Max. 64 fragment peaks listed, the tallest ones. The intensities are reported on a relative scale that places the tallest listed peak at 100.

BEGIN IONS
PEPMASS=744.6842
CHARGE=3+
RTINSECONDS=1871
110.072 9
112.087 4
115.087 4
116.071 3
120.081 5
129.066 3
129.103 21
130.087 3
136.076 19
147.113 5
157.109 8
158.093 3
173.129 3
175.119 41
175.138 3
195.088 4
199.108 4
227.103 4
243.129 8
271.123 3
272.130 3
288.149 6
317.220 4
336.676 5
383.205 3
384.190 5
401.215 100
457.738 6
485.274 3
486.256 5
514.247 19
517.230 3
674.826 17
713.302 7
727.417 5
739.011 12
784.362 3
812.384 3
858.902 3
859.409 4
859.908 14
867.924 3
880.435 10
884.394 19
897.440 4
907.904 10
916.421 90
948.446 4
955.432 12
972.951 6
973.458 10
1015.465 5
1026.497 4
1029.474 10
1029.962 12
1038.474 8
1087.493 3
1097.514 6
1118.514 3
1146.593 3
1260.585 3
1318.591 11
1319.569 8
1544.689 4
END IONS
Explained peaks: imm(R-NH3) = 112.087 | imm(Y) = 136.076 | y1-H2O = 157.109 | y1-NH3 = 158.093 | y1 = 175.119 | internal PE-CO = 199.108 | internal PE = 227.103 | b2-NH3 = 271.123 | b2 = 288.149 | y5++ = 336.676 | y3-H2O = 383.205 | y3-NH3 = 384.190 | y3 = 401.215 | y7++ = 457.738 | b4 = 514.247 | y11++ = 674.826 | precursor-NH3+++ = 739.011 | y6-NH3 = 784.362 | b15++ = 858.902 | b15++ M+1 = 859.409 | y15++ = 859.908 | b8 = 884.394 | y7-NH3 = 897.440 | b16-NH3++ = 907.904 | b16++ = 916.421 | b9 = 955.432 | y17++ = 972.951 | y17++ M+1 = 973.458 | y8-NH3 = 1026.497 | b18++ = 1029.474 | y18-NH3++ = 1029.962 | y18++ = 1038.474 | y9-NH3 = 1097.514 | y10-NH3 = 1260.585 | b12 = 1318.591
Possible identities:
1. RMPEPGTDAYAELERDPER (99%)
Modifications: none | Molecular formula: C93H146N28O34S | Monoisotopic mass: 2231.0277 Da | Matched intensity: 77% | Protein match: Lipoxygenase (CFC21_060314, A0A9R1KFK0) | Taxon: Triticum aestivum | Neutral mass: 2231.031 Da | Order not shown by the fragments: P3-E4, P5-D8, Y10-E12, L13-E14, P17-E18

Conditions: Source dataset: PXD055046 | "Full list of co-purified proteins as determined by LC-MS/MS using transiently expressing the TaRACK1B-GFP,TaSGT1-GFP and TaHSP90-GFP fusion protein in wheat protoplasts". The sample derives from Triticum aestivum. Experimental condition: material: protoplasts; genotype: transient expression of TaSGT1-GFP; treatment: bait TaSGT1-GFP; time: 16 h after transfection; extract: immunoprecipitation eluate. The proteins had been digested by trypsin. Note that fragmentation was by HCD.